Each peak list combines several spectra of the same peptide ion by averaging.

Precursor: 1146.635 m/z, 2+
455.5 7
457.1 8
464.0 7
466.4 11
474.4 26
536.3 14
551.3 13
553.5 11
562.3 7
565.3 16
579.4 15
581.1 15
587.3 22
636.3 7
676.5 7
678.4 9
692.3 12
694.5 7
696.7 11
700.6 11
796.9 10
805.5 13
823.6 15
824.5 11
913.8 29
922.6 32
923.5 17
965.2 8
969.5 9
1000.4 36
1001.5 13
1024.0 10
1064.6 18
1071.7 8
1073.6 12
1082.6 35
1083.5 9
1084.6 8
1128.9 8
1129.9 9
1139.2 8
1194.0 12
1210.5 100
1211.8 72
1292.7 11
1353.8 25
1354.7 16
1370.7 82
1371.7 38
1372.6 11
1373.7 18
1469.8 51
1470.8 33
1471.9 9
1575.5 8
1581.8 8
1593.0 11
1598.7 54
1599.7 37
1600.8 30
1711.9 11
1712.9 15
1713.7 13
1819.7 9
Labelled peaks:
mz,ion
474.4,y4+
587.3,y5+ +L
700.6,y6+ +L
1000.4,y9+ +SNV
1210.5,y11+ +PI
1370.7,y12+ +C[Carbamidomethyl]
1469.8,y13+ +V
1598.7,y14+ +E
1711.9,y15+ +L
969.5,y17++ +IL
581.1,b5+
694.5,b6+ +L
823.6,b7+ +E
922.6,b8+ +V
1082.6,b9+ +C[Carbamidomethyl]
1292.7,b11+ +PI
1593.0,b14+ +SNV
1073.6,b19++
1353.8,y12-NH3+
1581.8,y14-NH3+
676.5,b6-H2O+
805.5,b7-H2O+
1064.6,b9-H2O+
923.5,b8+ isotope
1001.5,y9+ isotope
1083.5,b9+ isotope
1354.7,y12-NH3+ isotope
1371.7,y12+ isotope
1470.8,y13+ isotope
1599.7,y14+ isotope
Proposed sequence: E[Glu->pyro-Glu]KDILLEVC[Carbamidomethyl]PISNVLLNNVK (confidence 99%)
Mods: cyclisation to pyroglutamate on E1 and carbamidomethylation on C9 | Chemical formula: C102H174N26O31S | Theoretical neutral mass: 2291.2559 Da | Share of listed intensity explained: 63% | Bond coverage: 11 of 19 | Source protein: Adenosine deaminase (ADA, Q8IJA9) | Location: 273-292 | Taxon: Plasmodium falciparum | Order not fixed by the main ion series: E1-D3, P10-I11, S12-V14, N17-V19

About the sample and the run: The sample material stems from Plasmodium falciparum. The fragmentation method was CID. Expect fragment mass errors of up to 0.5 m/z.